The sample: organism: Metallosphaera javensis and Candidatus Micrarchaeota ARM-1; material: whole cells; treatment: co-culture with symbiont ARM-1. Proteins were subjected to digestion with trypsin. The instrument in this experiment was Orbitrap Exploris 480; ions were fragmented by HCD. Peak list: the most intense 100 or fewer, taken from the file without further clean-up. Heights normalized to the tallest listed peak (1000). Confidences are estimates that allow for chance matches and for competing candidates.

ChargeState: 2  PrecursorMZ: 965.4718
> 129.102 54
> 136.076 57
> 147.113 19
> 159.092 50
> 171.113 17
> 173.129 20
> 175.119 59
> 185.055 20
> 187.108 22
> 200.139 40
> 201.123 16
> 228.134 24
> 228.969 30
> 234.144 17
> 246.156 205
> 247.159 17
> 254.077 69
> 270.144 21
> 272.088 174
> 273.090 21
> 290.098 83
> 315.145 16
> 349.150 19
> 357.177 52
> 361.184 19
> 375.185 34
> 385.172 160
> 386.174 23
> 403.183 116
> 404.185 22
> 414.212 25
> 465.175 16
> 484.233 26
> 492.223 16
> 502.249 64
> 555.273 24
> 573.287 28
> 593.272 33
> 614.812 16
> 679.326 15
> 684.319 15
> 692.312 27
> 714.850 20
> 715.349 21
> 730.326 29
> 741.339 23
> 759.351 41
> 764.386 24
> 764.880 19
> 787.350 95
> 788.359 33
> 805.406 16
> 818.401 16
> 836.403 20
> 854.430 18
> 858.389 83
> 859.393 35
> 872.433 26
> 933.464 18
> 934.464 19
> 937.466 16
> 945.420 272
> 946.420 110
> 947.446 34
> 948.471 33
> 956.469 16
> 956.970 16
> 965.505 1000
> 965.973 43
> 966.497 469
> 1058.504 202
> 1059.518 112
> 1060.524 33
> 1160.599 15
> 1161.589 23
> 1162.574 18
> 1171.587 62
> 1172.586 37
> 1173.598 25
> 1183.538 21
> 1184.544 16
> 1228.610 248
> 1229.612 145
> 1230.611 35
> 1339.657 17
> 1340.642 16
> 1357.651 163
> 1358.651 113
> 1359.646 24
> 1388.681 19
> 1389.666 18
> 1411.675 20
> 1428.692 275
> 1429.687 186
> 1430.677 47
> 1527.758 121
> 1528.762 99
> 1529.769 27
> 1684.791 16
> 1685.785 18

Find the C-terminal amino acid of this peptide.
Arginine [R].

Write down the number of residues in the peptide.
It has 19 residues.

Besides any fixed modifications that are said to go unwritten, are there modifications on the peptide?
No, nothing to report.

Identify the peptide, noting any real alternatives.
DSSIVAEGLISAGHTMDAR
Confidence: 99%
Other contenders: n/a

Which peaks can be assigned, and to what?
{"171.113": "int VA", "173.129": "int SI-CO", "175.119": "y1", "185.055": "b2-H2O", "201.123": "int SI", "246.156": "y2", "247.159": "y2 iso1", "272.088": "b3-H2O", "273.090": "b3-H2O iso1", "290.098": "b3", "357.177": "int VAEG", "361.184": "y3", "375.185": "a4", "385.172": "b4-H2O", "386.174": "b4-H2O iso1", "403.183": "b4", "404.185": "b4 iso1", "492.223": "y4", "502.249": "b5", "555.273": "b6-H2O", "573.287": "b6", "593.272": "y5", "614.812": "y12++", "679.326": "y13++", "684.319": "b7-H2O", "714.850": "y14++", "715.349": "y14++ iso1", "730.326": "y6", "741.339": "b8-H2O", "759.351": "b8", "764.386": "y15++", "787.350": "y7", "788.359": "y7 iso1", "854.430": "b9-H2O", "858.389": "y8", "859.393": "y8 iso1", "872.433": "b9", "945.420": "y9", "946.420": "y9 iso1", "956.469": "p-H2O++", "956.970": "p-H2O++ iso1", "1058.504": "y10", "1171.587": "y11", "1172.586": "y11 iso1", "1173.598": "y11 iso2", "1228.610": "y12", "1229.612": "y12 iso1", "1230.611": "y12 iso2", "1357.651": "y13", "1358.651": "y13 iso1", "1359.646": "y13 iso2", "1411.675": "y14-NH3", "1428.692": "y14", "1429.687": "y14 iso1", "1527.758": "y15", "1528.762": "y15 iso1", "1529.769": "y15 iso2", "1684.791": "b17", "1685.785": "b17 iso1"}

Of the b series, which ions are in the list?
b3, b4, b5, b6, b8, b9 and b17.

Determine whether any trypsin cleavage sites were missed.
The peptide contains none.

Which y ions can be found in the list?
y1, y2, y3, y4, y5, y6, y7, y8, y9, y10, y11, y12, y13, y14 and y15.